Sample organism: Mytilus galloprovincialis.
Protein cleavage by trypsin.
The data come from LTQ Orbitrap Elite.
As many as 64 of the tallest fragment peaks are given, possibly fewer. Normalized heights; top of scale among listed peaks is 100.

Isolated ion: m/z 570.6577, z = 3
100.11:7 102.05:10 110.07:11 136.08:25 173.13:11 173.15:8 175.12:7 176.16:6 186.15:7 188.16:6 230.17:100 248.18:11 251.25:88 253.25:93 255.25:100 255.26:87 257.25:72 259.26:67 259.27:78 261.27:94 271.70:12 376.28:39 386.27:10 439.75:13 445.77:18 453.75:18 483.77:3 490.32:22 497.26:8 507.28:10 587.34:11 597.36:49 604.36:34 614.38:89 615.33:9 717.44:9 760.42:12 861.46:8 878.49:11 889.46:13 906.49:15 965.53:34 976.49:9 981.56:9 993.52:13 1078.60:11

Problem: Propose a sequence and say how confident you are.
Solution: [TMT6plex]-RLDYESLNNK[TMT6plex] - confident

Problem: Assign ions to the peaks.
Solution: y1 +K[TMT6plex] 376.28; y2 +N 490.32; y3 +N 604.36; y4 +L 717.44; b1 +[TMT6plex]-R 386.27; b3 +LD 614.38; b5 +YE 906.49; b5^2 453.75; b6 +S 993.52; b6^2 497.26; y3-17 587.34; b3-17 597.36; b4-17 760.42; b5-17 889.46; b6-17 976.49; a5 878.49; imm. E 102.05; imm. Y 136.08; tag ion 230.17

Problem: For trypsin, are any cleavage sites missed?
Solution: 1 found, after R1.

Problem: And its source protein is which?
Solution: Cadherin domain-containing protein (MGAL_10B071601, A0A8B6GW69), residues 997 to 1006.

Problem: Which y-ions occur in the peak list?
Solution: y1, y2, y3 and y4.

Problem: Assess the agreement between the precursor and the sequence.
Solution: theoretical_mz=570.6577; error=-0.1 ppm.